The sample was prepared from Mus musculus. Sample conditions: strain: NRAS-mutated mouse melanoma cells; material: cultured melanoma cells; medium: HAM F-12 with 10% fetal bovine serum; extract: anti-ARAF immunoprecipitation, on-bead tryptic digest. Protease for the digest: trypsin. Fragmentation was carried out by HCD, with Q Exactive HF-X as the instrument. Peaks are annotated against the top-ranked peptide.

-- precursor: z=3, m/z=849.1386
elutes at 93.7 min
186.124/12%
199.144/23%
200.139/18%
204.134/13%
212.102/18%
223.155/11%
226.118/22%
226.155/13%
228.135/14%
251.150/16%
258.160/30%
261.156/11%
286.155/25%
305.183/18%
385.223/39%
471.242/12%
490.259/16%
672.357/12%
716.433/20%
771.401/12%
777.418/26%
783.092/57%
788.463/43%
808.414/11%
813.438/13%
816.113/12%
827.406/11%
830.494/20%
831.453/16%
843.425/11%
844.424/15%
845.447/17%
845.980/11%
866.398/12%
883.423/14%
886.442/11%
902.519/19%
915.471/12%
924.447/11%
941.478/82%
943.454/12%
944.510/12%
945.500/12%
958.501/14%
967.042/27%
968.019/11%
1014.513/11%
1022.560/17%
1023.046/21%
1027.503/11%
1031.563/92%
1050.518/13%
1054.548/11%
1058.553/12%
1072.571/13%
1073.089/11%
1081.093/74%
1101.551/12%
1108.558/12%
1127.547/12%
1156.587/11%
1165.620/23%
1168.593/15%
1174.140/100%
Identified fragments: y2 +GK = 204.134, y3 +T = 305.183, y5 +NA = 490.259, y7 +LL = 716.433, y8 +D = 831.453, y14++ = 788.463, y15++ +D = 845.980, y16++ +I = 902.519, y17++ +E = 967.042, y18++ +E = 1031.563, y19++ +V = 1081.093, y20++ +W = 1174.140, y20+++ = 783.092, y21+++ +V = 816.113, b2 +VV = 199.144, b3 +W = 385.223, y2-H2O = 186.124, y8-H2O = 813.438, y18-H2O++ = 1022.560, y18-NH3++ = 1023.046, y19-NH3++ = 1072.571, y20-NH3++ = 1165.620, internal-LN-CO = 200.139, internal-LN = 228.135, internal-VW-CO = 258.160, internal-VW = 286.155, internal-VEEI = 471.242
Best candidate: VVWVEEIDKRSFLLDLLNATGK [0.50] / VVWVEELDKRSFLLDLLNATGK [0.50]
Precursor neutral mass: 2544.394 Da